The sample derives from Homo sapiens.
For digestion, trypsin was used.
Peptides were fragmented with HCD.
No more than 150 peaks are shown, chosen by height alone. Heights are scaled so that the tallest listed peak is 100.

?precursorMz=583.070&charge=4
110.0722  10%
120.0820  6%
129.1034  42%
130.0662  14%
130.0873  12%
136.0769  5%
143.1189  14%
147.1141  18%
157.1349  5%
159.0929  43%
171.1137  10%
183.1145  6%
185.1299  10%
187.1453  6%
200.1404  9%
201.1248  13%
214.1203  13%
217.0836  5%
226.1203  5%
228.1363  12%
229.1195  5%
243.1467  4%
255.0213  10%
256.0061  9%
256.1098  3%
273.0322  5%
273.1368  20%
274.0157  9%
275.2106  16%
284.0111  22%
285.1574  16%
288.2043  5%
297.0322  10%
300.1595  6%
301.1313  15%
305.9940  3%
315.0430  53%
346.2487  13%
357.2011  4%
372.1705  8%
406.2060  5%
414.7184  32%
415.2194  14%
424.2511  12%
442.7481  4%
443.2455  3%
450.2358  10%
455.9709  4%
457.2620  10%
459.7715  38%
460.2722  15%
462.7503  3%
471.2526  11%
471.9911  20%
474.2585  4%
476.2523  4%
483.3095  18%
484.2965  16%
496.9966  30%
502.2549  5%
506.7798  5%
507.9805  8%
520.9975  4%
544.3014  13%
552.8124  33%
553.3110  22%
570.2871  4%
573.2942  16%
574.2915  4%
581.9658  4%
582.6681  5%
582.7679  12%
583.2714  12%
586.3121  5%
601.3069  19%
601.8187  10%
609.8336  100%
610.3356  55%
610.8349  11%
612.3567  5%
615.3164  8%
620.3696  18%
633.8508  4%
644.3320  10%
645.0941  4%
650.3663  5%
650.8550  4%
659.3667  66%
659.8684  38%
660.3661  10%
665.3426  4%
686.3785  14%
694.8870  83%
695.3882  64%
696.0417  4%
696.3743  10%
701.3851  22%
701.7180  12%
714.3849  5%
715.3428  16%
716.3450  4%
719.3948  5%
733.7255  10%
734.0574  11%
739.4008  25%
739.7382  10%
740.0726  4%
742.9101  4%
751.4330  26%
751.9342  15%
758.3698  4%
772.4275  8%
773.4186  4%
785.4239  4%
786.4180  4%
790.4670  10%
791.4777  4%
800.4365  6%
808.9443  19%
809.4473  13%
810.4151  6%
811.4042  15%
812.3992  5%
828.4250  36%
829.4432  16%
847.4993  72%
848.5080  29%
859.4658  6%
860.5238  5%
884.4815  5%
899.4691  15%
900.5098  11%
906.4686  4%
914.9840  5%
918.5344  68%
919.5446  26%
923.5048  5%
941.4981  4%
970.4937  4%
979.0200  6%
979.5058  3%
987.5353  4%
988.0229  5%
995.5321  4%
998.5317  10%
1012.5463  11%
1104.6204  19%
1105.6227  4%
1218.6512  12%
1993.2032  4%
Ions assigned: y11^2 = 609.8336, y13^2 = 694.8870, y8 = 847.4993, y9 = 918.5344, y12^2 = 659.3667, y13^2 isotope = 695.3882, y11^2 isotope = 610.3356, immonium W = 159.0929, y1-18 = 129.1034, y9^2 = 459.7715, y12^2 isotope = 659.8684, b7 = 828.4250, y10^2 = 552.8124, b7^2 = 414.7184, y8 isotope = 848.5080, y9 isotope = 919.5446, y14^2 = 751.4330, y20^3 = 739.4008, y19^3 = 701.3851, y10^2 isotope = 553.3110, internal NW-28 = 273.1368, y15^2 = 808.9443, y10 = 1104.6204, y4 = 483.3095, y1 = 147.1141, y5 = 620.3696, y2 = 275.2106, internal AVN = 285.1574, b4 = 484.2965, b7-17 = 811.4042, y14^2 isotope = 751.9342, y9^2 isotope = 460.2722, internal NW = 301.1313, y13-17^2 = 686.3785, internal AV-28 = 143.1189, b7^2 isotope = 415.2194, internal VN = 214.1203, y10-17^2 = 544.3014, y15^2 isotope = 809.4473, y3 = 346.2487, internal DI-28 = 201.1248, b2 = 228.1363, y19^3 isotope = 701.7180, y11 = 1218.6512, y8^2 = 424.2511, y1-17 = 130.0873, y11^2 2nd isotope = 610.8349, b9 = 1012.5463, internal AV = 171.1137, y12^2 2nd isotope = 660.3661, y7 = 790.4670, immonium H = 110.0722, b6-17 = 696.3743, y20^3 isotope = 739.7382, internal IA = 185.1299, a2 = 200.1404, internal NWA = 372.1705, y16^2 = 859.4658, y18-17^2 = 979.0200, internal DIA = 300.1595, y15-17^2 = 800.4365, b7-18 = 810.4151, b5 = 612.3567, internal TD = 217.0836, y17^2 = 923.5048, internal IA-28 = 157.1349, b9^2 = 506.7798, b7-17^2 = 406.2060, internal DI = 229.1195, b17-18^2 = 914.9840, y10 isotope = 1105.6227, y18^2 = 987.5353, b9-17 = 995.5321, y12-17^2 = 650.8550, y7 isotope = 791.4777, internal NK = 243.1467, y20^3 2nd isotope = 740.0726, y14-17^2 = 742.9101, internal HHAK = 474.2585, b6^2 = 357.2011, b8-17^2 = 462.7503
Leading candidate: LNKQQTDIAVNWAGGLHHAKK
Certainty: 90%
Molecular formula: C103H165N33O29
Calculated mass: 2328.2451 Da
Cleavages seen: 19 of 20
Protein match: Histone deacetylase 1 (HDAC1, Q13547)
Residues: 124-144
Neutral mass: 2328.251 Da